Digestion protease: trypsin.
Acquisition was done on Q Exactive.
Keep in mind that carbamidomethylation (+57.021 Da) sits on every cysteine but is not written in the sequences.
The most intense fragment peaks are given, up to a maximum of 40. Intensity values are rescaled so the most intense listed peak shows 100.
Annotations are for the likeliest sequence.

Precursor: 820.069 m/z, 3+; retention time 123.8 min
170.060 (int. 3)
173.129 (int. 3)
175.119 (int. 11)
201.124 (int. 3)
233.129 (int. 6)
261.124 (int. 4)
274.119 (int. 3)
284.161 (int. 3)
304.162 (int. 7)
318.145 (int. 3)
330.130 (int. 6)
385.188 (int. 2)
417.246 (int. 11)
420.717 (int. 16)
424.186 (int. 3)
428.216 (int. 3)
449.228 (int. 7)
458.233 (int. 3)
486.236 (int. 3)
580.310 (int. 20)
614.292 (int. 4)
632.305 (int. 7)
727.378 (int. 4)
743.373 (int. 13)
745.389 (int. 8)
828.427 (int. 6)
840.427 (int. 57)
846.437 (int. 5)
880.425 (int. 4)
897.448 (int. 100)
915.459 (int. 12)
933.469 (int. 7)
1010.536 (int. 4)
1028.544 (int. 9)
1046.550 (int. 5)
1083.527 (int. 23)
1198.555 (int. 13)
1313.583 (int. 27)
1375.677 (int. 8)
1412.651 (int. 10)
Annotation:
ion	m/z
y7	897.45
y6	840.43
y10	1313.58
y8	1083.53
y4	580.31
y6^2+	420.72
y9	1198.56
y5	743.37
b9-H2O	915.46
y1	175.12
y3	417.25
y11	1412.65
b10-H2O	1028.54
b13	1375.68
b7	745.39
y7^2+	449.23
y2	304.16
b6	632.31
b9	933.47
internal VDD	330.13
b8-H2O	828.43
internal PY-CO	233.13
b8	846.44
b10	1046.55
y7-NH3	880.43
internal PY	261.12
b7-H2O	727.38
b6-H2O	614.29
internal SI-CO	173.13
internal GPY	318.15
internal SI	201.12
internal PTTQ	428.22
b5-H2O	486.24
internal PYY	424.19
b4-H2O	385.19
ID: FGPTTQLTSIVDDWGPYYIER [99%]
Elemental formula: C114H164N26O35
Calculated monoisotopic mass: 2457.1852 Da
Matched intensity: 96%
Bond coverage: 15 of 20
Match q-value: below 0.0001
Order not fixed by the main ion series: F1-Q6